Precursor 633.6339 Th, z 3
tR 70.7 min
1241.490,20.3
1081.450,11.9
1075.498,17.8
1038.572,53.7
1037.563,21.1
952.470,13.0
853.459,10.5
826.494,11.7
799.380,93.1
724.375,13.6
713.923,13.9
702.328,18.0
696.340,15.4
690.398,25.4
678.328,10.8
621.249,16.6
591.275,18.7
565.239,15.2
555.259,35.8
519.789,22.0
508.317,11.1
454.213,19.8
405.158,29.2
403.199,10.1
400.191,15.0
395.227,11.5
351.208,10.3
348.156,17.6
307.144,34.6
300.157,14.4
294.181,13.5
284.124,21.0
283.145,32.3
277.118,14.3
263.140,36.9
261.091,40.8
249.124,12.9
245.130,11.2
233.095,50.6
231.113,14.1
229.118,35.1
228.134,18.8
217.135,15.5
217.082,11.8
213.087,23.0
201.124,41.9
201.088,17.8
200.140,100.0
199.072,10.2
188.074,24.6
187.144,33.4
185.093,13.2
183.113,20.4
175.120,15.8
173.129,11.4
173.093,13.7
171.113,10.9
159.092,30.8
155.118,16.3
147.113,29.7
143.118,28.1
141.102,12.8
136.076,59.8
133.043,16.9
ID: FYGGTGIQFEPFC(+57.02)FTK (high)
Modifications: carbamidomethylation on C13; Elemental formula: C91H123N19O24S; Calculated mass: 1897.8709 Da; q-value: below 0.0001; Observed mass: 1897.880 Da; Order not shown by the fragments: F1-I7, F9-E10, F14-T15
Fragment annotation:
Imm-C(cam)	133.043
Imm-Y	136.076
y1	147.113
a2	283.145
y3	395.227
y6 2+	400.191
internal-PFC(+57.02)	405.158
y4	555.259
b6-H2O	565.239
b7-H2O	678.328
b7	696.340
y5	702.328
y6	799.380
y8	1075.498

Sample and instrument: Cleaved with trypsin. Fragmented by HCD.